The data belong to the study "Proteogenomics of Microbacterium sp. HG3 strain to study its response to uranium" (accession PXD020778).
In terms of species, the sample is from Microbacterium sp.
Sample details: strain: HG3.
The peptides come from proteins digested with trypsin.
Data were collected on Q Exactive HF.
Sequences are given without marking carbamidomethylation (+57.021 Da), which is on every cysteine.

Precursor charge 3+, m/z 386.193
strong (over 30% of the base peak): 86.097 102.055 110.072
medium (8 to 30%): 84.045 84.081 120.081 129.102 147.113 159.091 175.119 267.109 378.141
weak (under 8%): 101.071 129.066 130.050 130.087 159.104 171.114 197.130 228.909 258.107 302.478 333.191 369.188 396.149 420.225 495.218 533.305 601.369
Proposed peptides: {"HEEVELSWK": "99%"}
Modifications: none
Molecular formula: C52H77N13O17
Calculated mass: 1155.5560 Da
Cleavages seen: 7 of 8
Order not shown by the fragments: H1-E2
Assignments:
m/z 86.097: imm L/I
m/z 110.072: imm H
m/z 102.055: imm E
m/z 159.091: imm W
m/z 84.081: imm K-NH3
m/z 147.113: y1
m/z 84.045: imm E-H2O
m/z 378.141: b3-H2O
m/z 129.102: y1-H2O
m/z 267.109: b2
m/z 420.225: y3
m/z 396.149: b3
m/z 130.087: y1-NH3
m/z 495.218: b4
m/z 533.305: y4
m/z 333.191: y2